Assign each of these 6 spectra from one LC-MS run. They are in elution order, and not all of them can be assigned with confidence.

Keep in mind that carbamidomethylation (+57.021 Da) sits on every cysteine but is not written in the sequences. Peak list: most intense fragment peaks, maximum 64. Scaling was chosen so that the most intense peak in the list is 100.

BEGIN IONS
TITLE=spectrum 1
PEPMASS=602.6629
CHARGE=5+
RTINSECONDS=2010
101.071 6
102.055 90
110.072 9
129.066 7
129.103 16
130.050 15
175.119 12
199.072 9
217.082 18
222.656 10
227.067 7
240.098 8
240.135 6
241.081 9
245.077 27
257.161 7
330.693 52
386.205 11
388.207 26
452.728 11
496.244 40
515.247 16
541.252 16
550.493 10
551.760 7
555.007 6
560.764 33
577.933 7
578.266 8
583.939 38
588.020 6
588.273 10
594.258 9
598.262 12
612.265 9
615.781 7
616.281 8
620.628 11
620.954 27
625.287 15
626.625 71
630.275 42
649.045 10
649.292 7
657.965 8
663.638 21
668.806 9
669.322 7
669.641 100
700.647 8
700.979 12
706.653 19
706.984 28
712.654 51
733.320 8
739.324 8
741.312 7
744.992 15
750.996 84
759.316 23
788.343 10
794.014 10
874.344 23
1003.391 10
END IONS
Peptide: KQEEDEDEEQQRESEESEDSELRR
Reliability: near certain
Error: +2.2 ppm
Backbone bonds with an ion: 20 of 23
Order taken from the database: K1-Q2, S20-E21, L22-R23
Peak identities:
mz,ion
101.07,Imm-Q
102.06,Imm-E
175.12,y1+
199.07,internal ES-H2O
217.08,internal ES
222.66,y3++
227.07,internal ED-H2O
240.14,b2-NH3+
245.08,internal ED
257.16,b2+
330.69,y5++
386.21,b3+
388.21,y6++
452.73,y7++
496.24,y8++
515.25,b4+
541.25,y13+++
551.76,y9-H2O++
560.76,y9++
583.94,y14+++
612.27,b5-H2O+
616.28,y10-H2O++
625.29,y10++
626.63,y15+++
630.28,b5+
668.81,y11++
669.64,y16+++
712.65,y17+++
733.32,y12++
741.31,b6-H2O+
751.00,y18+++
759.32,b6+
794.01,y19+++
874.34,b7+
1003.39,b8+

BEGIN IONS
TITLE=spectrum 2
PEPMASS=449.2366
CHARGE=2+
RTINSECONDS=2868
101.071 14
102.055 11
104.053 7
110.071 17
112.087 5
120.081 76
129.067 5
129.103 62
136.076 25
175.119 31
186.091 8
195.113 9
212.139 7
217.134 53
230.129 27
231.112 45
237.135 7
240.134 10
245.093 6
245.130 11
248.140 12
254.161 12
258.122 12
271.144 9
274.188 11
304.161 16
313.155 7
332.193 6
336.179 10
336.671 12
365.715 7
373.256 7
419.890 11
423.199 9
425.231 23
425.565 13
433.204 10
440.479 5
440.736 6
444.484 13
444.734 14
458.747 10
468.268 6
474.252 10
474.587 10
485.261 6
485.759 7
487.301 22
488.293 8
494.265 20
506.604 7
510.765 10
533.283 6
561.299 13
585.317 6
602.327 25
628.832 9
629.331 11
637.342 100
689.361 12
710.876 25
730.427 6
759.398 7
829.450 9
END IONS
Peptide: no confident match

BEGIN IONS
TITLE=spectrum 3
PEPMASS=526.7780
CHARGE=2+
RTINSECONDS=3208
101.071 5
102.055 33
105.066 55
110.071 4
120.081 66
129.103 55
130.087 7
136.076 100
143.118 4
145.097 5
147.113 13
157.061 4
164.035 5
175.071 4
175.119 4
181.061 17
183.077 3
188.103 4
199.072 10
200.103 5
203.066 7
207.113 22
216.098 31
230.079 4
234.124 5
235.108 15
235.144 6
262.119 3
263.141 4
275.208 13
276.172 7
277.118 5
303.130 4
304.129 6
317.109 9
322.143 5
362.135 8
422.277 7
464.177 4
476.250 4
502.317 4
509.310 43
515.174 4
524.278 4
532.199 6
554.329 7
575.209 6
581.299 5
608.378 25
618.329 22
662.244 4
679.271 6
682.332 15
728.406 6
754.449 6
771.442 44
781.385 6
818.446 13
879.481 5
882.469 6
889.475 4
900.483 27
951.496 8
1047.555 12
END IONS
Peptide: YASLPNIM(+15.99)K
Reliability: likely
Peak identities:
mz,ion
129.10,y1-H2O+
130.09,y1-NH3+
136.08,Imm-Y
147.11,y1+
207.11,a2+
235.11,b2+
304.13,b3-H2O+
322.14,b3+
554.33,y5-CH4SO+
618.33,y5+
754.45,y7-CH4SO+
818.45,y7+
889.48,y8+

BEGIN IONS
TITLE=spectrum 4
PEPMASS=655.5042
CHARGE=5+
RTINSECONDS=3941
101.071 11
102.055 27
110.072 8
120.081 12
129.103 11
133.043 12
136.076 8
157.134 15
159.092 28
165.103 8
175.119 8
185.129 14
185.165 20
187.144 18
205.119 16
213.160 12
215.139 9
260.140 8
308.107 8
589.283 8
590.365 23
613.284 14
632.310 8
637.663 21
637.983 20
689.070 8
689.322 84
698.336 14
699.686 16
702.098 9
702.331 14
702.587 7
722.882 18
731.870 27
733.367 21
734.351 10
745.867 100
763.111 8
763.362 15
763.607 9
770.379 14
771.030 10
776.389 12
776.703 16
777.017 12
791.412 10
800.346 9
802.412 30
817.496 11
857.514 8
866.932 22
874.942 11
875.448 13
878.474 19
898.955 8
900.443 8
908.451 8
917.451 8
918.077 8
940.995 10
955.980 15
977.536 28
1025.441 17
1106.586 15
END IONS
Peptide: unidentified

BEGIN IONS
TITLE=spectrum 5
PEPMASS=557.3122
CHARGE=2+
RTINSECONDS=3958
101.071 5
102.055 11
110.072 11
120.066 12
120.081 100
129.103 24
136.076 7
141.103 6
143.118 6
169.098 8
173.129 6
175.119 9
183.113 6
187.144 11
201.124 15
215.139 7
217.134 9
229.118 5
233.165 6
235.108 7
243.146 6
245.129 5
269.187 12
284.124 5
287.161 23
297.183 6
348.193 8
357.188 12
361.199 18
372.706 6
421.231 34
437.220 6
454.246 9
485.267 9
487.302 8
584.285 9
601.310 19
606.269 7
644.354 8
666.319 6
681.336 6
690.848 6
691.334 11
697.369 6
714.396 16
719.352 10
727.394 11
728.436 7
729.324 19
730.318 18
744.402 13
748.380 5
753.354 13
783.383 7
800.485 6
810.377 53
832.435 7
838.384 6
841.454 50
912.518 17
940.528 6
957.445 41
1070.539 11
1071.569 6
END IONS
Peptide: APLLIGCDVR
Reliability: long shot
Also possible: APLIIGCDVR (long shot); APLLLGCDVR (long shot)
I/L variants: identical fragment masses.
Peak identities (best match):
mz,ion
141.10,a2+
169.10,b2+
175.12,y1+
606.27,y5+
719.35,y6+
832.44,y7+

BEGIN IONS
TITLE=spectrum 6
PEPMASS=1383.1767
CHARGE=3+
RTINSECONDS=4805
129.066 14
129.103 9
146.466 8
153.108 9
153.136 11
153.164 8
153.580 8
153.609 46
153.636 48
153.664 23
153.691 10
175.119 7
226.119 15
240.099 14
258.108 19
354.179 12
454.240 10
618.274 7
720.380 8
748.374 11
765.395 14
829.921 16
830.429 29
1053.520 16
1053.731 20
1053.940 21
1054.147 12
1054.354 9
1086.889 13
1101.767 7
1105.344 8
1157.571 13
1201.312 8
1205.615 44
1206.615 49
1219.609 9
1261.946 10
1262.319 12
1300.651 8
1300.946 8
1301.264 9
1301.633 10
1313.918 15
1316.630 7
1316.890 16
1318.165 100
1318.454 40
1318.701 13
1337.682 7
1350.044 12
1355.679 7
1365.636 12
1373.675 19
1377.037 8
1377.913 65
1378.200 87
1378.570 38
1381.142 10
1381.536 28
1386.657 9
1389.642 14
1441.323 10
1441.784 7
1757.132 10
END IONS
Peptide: none found

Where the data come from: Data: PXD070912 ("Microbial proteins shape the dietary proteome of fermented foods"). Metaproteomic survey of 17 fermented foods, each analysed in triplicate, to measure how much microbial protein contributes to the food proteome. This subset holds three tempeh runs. Experimental condition: material: tempeh; extract: SDS lysate, S-Trap tryptic peptides. enzyme=trypsin. Fragment spectra were generated by HCD and measured on Orbitrap Exploris 480.